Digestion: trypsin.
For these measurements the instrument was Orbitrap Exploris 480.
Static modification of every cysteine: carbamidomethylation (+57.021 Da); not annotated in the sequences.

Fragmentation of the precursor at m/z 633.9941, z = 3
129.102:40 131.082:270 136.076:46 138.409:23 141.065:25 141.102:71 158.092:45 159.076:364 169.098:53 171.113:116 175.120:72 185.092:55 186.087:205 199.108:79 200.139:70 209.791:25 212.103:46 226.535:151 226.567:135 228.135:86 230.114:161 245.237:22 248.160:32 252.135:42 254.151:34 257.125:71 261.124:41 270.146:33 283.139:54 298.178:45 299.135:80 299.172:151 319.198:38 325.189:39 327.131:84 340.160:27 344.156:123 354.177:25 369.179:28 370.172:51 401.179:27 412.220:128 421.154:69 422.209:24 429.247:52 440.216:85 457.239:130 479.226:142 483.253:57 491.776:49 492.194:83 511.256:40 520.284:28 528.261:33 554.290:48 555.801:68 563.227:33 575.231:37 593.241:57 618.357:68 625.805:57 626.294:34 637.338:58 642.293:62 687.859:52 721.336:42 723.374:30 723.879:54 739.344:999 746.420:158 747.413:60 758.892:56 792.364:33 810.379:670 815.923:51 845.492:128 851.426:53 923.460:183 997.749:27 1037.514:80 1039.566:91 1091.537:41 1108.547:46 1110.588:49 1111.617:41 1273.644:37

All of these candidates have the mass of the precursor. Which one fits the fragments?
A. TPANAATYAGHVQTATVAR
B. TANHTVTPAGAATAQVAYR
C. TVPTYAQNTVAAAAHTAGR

(A)

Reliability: 99%
Peak labels:
175.120,y1 +R
618.357,y6
746.420,y7 +Q
845.492,y8 +V
491.776,y9++ +H
1039.566,y10 +G
520.284,y10++
1110.588,y11 +A
555.801,y11++
1273.644,y12 +Y
637.338,y12++
687.859,y13++ +T
723.374,y14++ +A
758.892,y15++ +A
815.923,y16++ +N
851.426,y17++ +A
199.108,b2 +TP
270.146,b3 +A
158.092,y1-NH3
429.247,y4-NH3
483.253,y9-NH3++
252.135,b3-H2O
171.113,a2
136.076,imm Y